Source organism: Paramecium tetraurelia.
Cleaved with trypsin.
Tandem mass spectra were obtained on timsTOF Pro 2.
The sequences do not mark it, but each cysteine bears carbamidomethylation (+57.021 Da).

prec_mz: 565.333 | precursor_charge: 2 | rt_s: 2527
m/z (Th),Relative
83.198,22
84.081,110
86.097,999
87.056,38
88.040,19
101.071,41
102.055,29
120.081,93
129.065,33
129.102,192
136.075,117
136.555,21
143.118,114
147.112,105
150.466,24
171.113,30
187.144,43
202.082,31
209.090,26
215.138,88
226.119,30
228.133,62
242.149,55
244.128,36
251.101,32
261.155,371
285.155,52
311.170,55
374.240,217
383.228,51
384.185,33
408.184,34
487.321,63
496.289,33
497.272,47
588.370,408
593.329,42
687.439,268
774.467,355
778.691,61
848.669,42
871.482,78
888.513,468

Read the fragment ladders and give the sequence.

Precursor at m/z 565.333 and 2+, hence neutral mass 1128.651 Da.

y ions in order from the C-terminus, measured from water plus a proton (19.018):
y1 147.112: +128.094 = K
y2 261.155: +114.043 = N
y3 374.240: +113.085 = L/I
y4 487.321: +113.081 = L/I
y5 588.370: +101.049 = T
y6 687.439: +99.069 = V
y7 774.467: +87.028 = S
y8 888.513: +114.046 = N
Last y ion to whole peptide (MH+): 241.15 = possibly L/I + Q

From a start of one proton (1.007), the b ions read from the N-terminal end:
b? 129.065: +128.058 = possibly Q, or A + G
b? 242.149: +113.084 = L/I

Putting the steps together: <128.058>LNSVTLLNK. This is not a full sequence. Mass does not tell L from I, so L stands for either.

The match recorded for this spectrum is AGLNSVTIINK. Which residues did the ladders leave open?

AG accounts for the 128.058 gap (calc. 128.059).
Total: 1128.650 Da calculated, 1128.651 Da from the precursor.

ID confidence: firm, 99%
Annotation: K-NH3 immonium (84.081); L/I immonium (86.097); N immonium (87.056); a2+ (101.071); b2+ (129.065); y1-H2O+ (129.102); int(GL-CO) (143.118); y1+ (147.112); int(GL) (171.113); int(TI-CO) (187.144); int(NS) (202.082); int(TI) (215.138); int(LN) (228.133); b3+ (242.149); y2-NH3+ (244.128); y2+ (261.155); int(GLN) (285.155); y3+ (374.240); y4+ (487.321); y5+ (588.370); y6+ (687.439); y7+ (774.467); y8-NH3+ (871.482); y8+ (888.513)